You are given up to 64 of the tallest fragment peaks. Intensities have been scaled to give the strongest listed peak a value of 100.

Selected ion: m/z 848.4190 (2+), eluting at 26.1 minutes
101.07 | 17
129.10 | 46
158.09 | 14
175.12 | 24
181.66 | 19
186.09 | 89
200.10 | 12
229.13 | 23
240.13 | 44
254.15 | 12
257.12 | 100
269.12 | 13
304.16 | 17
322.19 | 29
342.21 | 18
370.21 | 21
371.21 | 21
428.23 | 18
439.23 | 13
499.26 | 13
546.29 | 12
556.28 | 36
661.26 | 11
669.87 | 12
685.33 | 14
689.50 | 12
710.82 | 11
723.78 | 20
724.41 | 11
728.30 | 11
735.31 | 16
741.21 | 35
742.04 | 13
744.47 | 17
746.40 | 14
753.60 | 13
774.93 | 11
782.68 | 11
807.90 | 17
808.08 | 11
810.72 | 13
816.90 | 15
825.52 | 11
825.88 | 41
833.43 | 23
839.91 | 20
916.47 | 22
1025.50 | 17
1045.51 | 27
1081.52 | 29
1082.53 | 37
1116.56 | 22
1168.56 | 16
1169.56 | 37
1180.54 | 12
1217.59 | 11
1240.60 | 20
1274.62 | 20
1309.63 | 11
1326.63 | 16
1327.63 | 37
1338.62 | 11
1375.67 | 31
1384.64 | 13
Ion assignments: 257.12 b3 | 186.09 b2 | 129.10 y1-18 | 1082.53 y11 13C | 556.28 y6 | 1081.52 y11 | 229.13 a3 | 370.21 b4 | 371.21 y3 | 839.91 prec-17^2 | 342.21 a4 | 428.23 y4 | 101.07 a1 | 1326.63 y14 | 1168.56 y12 | 685.33 y7 | 158.09 a2 | 499.26 y5 | 439.23 b5-18
Call: [Carbamidomethyl]-AGAISASGPELEGAGHSK
Probability correct: 70%

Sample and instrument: The sample was prepared from Mus musculus. Conditions of this sample: material: keratinocytes; genotype: Cre-inducible TurboID-MAP3K1 transgenic. Proteins were digested with trypsin. Instrument: Orbitrap Eclipse, HCD.